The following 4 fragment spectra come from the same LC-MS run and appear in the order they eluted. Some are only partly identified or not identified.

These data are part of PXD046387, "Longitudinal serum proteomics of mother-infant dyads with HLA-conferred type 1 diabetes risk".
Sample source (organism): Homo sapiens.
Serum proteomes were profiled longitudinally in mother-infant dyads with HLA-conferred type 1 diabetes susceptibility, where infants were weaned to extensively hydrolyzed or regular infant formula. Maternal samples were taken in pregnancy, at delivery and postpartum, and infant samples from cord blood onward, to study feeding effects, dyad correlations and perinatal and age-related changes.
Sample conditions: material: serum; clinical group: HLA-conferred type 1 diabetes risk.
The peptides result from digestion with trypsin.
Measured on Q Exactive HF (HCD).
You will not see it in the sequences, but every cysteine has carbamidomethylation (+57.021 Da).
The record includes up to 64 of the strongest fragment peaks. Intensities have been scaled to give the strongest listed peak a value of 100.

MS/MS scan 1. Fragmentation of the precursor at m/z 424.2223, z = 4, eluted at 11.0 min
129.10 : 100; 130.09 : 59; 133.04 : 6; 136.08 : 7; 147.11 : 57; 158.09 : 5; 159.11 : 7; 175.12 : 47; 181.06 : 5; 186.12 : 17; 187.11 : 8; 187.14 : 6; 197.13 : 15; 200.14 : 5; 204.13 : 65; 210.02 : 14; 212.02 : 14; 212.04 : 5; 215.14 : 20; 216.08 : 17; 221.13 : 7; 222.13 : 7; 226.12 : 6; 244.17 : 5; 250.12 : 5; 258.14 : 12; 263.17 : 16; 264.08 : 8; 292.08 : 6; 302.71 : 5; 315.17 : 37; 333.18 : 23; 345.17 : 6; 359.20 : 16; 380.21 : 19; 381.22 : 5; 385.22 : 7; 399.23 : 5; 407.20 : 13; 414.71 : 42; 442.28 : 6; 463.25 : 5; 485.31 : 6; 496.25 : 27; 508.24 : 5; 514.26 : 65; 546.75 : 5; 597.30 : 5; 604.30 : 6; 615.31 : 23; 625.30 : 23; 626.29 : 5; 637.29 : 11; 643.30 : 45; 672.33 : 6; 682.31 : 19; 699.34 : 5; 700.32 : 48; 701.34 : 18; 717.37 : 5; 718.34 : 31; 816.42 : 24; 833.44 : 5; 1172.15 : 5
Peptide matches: unknown
Neutral mass: 1692.860 Da

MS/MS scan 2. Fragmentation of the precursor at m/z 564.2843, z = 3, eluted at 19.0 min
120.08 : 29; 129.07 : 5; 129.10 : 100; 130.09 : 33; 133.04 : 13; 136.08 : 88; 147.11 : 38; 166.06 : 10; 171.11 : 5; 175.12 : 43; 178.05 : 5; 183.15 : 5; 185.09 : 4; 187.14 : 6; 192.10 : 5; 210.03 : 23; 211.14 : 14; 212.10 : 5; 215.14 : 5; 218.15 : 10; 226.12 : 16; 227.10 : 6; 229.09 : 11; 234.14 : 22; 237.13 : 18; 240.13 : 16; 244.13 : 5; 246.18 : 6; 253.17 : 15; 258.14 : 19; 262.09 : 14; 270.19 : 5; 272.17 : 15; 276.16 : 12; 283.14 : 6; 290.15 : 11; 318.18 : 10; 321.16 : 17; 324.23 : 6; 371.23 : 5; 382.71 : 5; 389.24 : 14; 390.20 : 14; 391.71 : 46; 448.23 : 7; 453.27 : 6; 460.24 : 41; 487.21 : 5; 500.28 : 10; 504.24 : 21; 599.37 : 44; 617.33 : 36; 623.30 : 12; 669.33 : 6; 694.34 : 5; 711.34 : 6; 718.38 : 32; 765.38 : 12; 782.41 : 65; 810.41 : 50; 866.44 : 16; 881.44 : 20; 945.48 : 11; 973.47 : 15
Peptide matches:
#1 LRTEGD(-18.01)GVYTLNNEK (prob. 80%)
Neutral mass: 1689.831 Da
What each peak is: 129.10 y(1)-H2O+, 130.09 y(1)-NH3+, 136.08 immonium Y, 147.11 y(1)+, 253.17 b(2)-NH3+, 258.14 y(2)-H2O+, 270.19 b(2)+, 276.16 y(2)+, 390.20 y(3)+, 487.21 y(4)-NH3+, 500.28 b(4)+, 504.24 y(4)+, 617.33 y(5)+, 711.34 b(7)+, 718.38 y(6)+, 782.41 a(8)+, 810.41 b(8)+, 881.44 y(7)+, 945.48 a(9)+, 973.47 b(9)+

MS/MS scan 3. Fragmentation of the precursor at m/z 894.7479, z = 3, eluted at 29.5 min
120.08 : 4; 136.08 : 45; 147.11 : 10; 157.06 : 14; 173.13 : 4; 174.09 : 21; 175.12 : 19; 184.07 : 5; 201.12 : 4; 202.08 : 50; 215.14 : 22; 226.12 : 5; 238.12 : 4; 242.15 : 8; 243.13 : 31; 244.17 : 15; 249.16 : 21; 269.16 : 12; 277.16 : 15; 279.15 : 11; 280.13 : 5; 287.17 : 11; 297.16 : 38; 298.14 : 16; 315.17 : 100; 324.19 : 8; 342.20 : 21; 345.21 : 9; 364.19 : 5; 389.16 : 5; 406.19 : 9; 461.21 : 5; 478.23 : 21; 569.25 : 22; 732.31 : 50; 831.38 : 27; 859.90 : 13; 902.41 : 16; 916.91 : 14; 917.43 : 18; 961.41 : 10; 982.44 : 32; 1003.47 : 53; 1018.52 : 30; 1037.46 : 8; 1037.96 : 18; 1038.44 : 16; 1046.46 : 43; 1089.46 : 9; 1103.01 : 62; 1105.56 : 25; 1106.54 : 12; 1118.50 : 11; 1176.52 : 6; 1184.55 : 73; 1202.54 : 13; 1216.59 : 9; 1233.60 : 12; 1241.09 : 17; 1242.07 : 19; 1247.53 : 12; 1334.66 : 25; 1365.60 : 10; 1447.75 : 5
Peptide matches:
#1 NSLYLQM(+15.99)NS(+27.99)LRAEDTAVYYCAR (prob. 80%)
Neutral mass: 2681.222 Da
What each peak is: 136.08 immonium Y, 173.13 SL-CO internal, 174.09 a(2)+, 175.12 y(1)+, 184.07 b(2)-H2O+, 201.12 SL internal, 202.08 b(2)+, 242.15 LQ internal, 249.16 LY-CO internal, 277.16 LY internal, 287.17 a(3)+, 297.16 b(3)-H2O+, 298.14 b(3)-NH3+, 315.17 b(3)+, 364.19 SLY internal, 389.16 y(3)-NH3+, 406.19 y(3)+, 461.21 b(4)-NH3+, 478.23 b(4)+, 569.25 y(4)+, 732.31 y(5)+, 831.38 y(6)+, 902.41 y(7)+, 917.43 b(16)-H2O++, 982.44 y(16)++, 1003.47 y(8)+, 1037.46 y(17)-H2O++, 1037.96 y(17)-NH3++, 1046.46 y(17)++, 1103.01 y(18)++, 1118.50 y(9)+, 1184.55 y(19)++, 1241.09 y(20)++, 1247.53 y(10)+

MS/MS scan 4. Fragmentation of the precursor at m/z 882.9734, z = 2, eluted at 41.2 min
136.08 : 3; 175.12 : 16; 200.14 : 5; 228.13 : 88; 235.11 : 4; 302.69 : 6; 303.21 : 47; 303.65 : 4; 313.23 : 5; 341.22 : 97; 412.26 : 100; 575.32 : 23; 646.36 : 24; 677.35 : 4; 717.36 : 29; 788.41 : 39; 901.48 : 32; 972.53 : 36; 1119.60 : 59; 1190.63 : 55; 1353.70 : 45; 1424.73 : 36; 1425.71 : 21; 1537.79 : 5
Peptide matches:
#1 (+43.01)-ALLAYAFALAGNQDKR (prob. 90%)
Modified residues: carbamylation on the N-terminus
Theoretical neutral mass: 1763.9319 Da
Intensity explained: 96%
Neutral mass: 1763.932 Da
What each peak is: 136.08 immonium Y, 175.12 y(1)+, 200.14 a(2)+, 228.13 b(2)+, 235.11 AY internal, 303.21 y(2)+, 313.23 a(3)+, 341.22 b(3)+, 412.26 b(4)+, 575.32 b(5)+, 646.36 b(6)+, 677.35 y(12)++, 717.36 y(6)+, 788.41 y(7)+, 901.48 y(8)+, 972.53 y(9)+, 1119.60 y(10)+, 1190.63 y(11)+, 1353.70 y(12)+, 1424.73 y(13)+, 1537.79 y(14)+